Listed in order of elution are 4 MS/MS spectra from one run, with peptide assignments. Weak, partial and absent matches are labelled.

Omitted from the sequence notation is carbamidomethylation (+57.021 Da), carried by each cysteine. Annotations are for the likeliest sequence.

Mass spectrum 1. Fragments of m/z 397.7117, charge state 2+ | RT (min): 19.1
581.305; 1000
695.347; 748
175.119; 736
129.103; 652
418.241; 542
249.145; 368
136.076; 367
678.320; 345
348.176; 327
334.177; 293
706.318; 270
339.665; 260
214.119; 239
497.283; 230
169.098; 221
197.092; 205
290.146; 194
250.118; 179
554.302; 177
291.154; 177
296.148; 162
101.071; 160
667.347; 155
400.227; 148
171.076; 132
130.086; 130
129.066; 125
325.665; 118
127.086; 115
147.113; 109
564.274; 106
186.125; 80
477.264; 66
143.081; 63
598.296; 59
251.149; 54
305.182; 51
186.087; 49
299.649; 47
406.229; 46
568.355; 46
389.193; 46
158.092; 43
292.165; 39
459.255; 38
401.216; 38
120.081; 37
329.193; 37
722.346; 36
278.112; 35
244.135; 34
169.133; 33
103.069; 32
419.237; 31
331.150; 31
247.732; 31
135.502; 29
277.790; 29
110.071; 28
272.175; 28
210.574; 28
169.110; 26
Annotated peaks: y1-NH3 158.092, b2 169.098, y1 175.119, y5++ 249.145, y3 329.193, y4 400.227, y5 497.283
Candidates, best first:
- APEPAPGR	low
- PAEPGPAR	very low

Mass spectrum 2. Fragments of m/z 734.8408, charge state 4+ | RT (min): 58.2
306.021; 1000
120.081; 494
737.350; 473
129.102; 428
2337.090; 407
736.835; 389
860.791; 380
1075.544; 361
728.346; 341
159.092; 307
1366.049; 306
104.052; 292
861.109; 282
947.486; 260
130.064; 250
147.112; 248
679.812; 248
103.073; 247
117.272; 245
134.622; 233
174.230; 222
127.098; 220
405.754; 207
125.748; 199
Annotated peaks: no assignments
Candidates, best first: none found

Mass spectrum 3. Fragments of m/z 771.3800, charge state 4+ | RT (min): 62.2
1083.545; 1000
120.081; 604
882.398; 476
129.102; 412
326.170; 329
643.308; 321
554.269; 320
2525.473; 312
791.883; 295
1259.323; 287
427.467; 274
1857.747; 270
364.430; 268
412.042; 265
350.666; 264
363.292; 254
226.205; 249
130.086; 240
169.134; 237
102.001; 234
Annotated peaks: no assignments
Candidates, best first: not identified

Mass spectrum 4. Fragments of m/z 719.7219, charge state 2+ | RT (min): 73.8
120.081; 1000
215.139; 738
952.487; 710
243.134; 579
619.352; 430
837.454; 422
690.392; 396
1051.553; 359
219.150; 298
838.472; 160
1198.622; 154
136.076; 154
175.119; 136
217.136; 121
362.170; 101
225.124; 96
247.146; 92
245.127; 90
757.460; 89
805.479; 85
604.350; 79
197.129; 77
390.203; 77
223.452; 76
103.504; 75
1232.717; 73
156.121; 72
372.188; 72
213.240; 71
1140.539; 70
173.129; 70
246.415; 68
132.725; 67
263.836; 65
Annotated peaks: no assignments
Candidates, best first: none found

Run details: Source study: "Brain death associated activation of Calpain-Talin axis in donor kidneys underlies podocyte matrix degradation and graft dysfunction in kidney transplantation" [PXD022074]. The sample analysed here came from Homo sapiens. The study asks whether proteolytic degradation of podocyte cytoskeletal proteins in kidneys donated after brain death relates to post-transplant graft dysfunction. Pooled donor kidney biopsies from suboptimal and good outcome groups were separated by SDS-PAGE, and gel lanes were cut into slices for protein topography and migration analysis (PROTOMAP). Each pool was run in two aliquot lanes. Recorded for this sample: run type: fraction series; material: kidney cortex biopsy, pooled; fraction: gel slice 03. Digestion protease: trypsin. The instrument used was Q Exactive HF.